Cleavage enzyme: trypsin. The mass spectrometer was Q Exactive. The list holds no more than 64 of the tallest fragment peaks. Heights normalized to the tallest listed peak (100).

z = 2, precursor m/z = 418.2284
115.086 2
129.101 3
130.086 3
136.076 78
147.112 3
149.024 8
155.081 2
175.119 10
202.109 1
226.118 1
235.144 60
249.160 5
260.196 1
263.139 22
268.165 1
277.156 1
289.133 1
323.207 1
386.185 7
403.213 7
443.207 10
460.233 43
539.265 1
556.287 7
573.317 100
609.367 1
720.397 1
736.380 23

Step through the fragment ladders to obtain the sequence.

The precursor at m/z 418.2284 with charge 2+ has a neutral mass of 834.442 Da.

y series, read from the C-terminus, beginning at water plus a proton (19.018):
y1 175.119: +156.101 = R
y3 403.213: +228.094 = a gap, perhaps D + L/I, or E + V, or M + P, or N + N
y4 460.233: +57.020 = G
y5 573.317: +113.084 = L/I
y6 736.380: +163.063 = Y
MH+ minus the last y ion: 99.07 = V

These singly charged ions give only part of the sequence: VYLG<gap 228.094>R. L stands for leucine or isoleucine, which have the same mass.

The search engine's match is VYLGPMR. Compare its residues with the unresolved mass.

PM accounts for the 228.094 gap (calc. 228.093).
Whole peptide: calculated 834.442 Da, measured 834.442.

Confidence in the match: 0.99
Peak assignments: 573.317 (y5), 136.076 (immonium Y), 235.144 (a2), 460.233 (y4), 736.380 (y6), 263.139 (b2), 175.119 (y1), 443.207 (y4-17), 403.213 (y3), 386.185 (y3-17), 556.287 (y5-17), 249.160 (internal YL-28), 155.081 (internal GP), 289.133 (y2-17), 268.165 (internal LGP), 277.156 (internal YL)